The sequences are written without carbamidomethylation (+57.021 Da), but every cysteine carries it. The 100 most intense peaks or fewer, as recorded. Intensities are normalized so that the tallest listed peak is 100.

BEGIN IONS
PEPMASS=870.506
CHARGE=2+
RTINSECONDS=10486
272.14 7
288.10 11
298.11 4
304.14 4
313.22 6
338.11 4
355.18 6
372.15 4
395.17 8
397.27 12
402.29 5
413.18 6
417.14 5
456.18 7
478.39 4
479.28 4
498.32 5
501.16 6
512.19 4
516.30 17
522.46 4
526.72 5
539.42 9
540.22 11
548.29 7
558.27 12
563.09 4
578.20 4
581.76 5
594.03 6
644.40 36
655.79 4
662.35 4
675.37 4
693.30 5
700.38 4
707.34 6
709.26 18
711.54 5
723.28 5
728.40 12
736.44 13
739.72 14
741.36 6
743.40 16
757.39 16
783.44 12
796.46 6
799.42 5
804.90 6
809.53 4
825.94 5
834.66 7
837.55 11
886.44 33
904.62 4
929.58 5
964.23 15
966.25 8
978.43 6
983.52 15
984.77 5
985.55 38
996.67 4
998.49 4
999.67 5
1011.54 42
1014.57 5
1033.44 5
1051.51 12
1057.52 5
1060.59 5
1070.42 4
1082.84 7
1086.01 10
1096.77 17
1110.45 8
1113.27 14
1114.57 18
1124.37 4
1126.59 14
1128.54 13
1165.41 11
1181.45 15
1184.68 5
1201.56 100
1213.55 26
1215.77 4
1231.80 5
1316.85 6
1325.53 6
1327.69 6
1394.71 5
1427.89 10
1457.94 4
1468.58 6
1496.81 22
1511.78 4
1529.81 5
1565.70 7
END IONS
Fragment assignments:
288.10 y2
298.11 b3
498.32 y4-H2O
516.30 y4
522.46 b5-NH3
539.42 b5
558.27 y9 2+
644.40 y5
757.39 y6
886.44 y7
983.52 b9
985.55 y8
1114.57 y9
1184.68 y10-NH3
1201.56 y10
1496.81 y13-NH3
Matches:
- LLAQISEVELQDLLR, very strong
Calculated mass: 1738.9829 Da; Cleavages seen: 9 of 14; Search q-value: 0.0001; Observed mass: 1738.997 Da; Order taken from the database: L1-A3, Q4-I5, D12-L13, L14-R15

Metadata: Source organism: Leishmania donovani. The sample: strain: HU3; material: promastigote cells; time: mid-logarithmic growth phase; medium: RPMI with 10% fetal bovine serum and hemin. The digestion used trypsin. The peptides were measured on LTQ Orbitrap Velos. The fragment scans are low resolution (about ±0.5 m/z).